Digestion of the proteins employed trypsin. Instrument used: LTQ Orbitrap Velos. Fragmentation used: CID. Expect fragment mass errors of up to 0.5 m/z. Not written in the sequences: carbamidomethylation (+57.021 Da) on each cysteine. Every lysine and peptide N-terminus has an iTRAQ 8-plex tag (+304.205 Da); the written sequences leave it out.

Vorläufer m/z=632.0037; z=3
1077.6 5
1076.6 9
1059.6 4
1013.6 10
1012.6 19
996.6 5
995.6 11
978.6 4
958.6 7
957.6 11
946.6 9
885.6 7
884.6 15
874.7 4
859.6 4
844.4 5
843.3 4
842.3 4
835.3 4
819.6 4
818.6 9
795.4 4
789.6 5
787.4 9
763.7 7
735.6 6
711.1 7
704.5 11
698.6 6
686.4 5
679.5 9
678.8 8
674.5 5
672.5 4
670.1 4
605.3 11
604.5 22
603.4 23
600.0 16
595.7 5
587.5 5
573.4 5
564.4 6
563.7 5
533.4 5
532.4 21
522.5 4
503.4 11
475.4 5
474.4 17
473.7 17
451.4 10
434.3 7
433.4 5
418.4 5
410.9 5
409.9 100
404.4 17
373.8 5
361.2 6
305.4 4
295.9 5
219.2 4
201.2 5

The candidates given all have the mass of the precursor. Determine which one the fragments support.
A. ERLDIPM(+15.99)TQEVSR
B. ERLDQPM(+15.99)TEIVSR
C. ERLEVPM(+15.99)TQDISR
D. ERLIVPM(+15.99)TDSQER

Option B: ERLDQPM(+15.99)TEIVSR. Matched b and y ions stand at 7 for A, 14 for B, 3 for C and 4 for D.

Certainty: 99%
Peak annotations: {"b4++": 409.9, "b1": 434.3, "y4": 474.4, "y4 iso1": 475.4, "b6++": 522.5, "b2-NH3": 573.4, "y5": 603.4, "y6": 704.5, "b9++": 711.1, "b4": 818.6, "b4 iso1": 819.6, "b5": 946.6, "y9-NH3": 1059.6, "y9": 1076.6, "y9 iso1": 1077.6}